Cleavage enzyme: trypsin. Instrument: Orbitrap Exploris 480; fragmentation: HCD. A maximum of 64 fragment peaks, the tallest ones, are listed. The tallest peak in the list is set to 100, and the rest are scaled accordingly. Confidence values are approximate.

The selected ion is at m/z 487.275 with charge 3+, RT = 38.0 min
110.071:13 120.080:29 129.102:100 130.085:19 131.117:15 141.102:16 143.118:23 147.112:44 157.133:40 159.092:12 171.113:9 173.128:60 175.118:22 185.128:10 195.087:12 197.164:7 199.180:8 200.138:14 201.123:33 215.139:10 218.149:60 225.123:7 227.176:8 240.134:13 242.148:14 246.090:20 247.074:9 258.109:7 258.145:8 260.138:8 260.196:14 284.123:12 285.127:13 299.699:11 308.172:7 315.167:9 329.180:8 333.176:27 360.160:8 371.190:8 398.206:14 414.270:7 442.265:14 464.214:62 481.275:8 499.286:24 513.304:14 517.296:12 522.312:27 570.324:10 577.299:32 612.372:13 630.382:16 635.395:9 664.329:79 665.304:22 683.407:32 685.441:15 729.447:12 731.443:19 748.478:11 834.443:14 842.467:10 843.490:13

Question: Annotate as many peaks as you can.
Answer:
* 147.11 = y_1
* 218.15 = y_2
* 333.18 = y_3
* 464.21 = y_4
* 577.30 = y_5
* 664.33 = y_6
* 834.44 = y_8
* 185.13 = b_2
* 442.27 = b_4
* 513.30 = b_5
* 683.41 = b_7
* 129.10 = y_1-H2O
* 130.09 = y_1-NH3
* 200.14 = y_2-H2O
* 201.12 = y_2-NH3
* 315.17 = y_3-H2O
* 157.13 = a_2
* 414.27 = a_4
* 481.28 = prec-H2O³⁺
* 240.13 = internal-GLS-H2O
* 242.15 = internal-ALG
* 258.15 = internal-GLS
* 329.18 = internal-KEA
* 360.16 = internal-IMD
* 371.19 = internal-EALG

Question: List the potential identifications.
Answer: AIKEALGLSIMDAK
Conf.: 99%
Close rivals: none close

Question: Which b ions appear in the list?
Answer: b2, b4, b5 and b7.

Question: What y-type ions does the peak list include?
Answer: y1, y2, y3, y4, y5, y6 and y8.